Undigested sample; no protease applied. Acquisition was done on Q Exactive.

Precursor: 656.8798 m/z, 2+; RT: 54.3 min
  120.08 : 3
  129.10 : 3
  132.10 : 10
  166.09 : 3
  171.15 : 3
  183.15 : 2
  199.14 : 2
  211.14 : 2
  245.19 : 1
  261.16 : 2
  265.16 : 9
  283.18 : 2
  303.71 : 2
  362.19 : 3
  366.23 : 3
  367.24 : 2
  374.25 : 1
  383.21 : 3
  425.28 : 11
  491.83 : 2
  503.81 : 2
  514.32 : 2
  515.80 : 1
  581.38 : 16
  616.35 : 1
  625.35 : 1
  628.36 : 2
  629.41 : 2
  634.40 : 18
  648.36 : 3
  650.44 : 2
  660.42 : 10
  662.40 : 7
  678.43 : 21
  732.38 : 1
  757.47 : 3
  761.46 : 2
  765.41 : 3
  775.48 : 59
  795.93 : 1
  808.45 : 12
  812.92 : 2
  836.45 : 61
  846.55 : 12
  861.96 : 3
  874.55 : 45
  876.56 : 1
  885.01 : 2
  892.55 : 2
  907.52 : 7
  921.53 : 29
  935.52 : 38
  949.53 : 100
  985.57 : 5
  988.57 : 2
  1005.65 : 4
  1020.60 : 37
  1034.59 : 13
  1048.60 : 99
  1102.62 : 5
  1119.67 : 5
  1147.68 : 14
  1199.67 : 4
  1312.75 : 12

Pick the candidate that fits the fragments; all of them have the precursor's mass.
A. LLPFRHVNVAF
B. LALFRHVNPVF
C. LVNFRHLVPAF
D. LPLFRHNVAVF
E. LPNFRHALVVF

It's E: LPNFRHALVVF.

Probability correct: 99%
Interpreted peaks: 120.08 -> immonium F | 166.09 -> y1 | 171.15 -> VV-CO internal | 183.15 -> a2 | 199.14 -> VV internal | 211.14 -> b2 | 265.16 -> y2 | 383.21 -> b6++ | 515.80 -> b9-H2O++ | 765.41 -> b6 | 808.45 -> a7 | 836.45 -> b7 | 949.53 -> b8 | 988.57 -> y8 | 1048.60 -> b9 | 1102.62 -> y9 | 1147.68 -> b10 | 1199.67 -> y10 | 1312.75 -> parent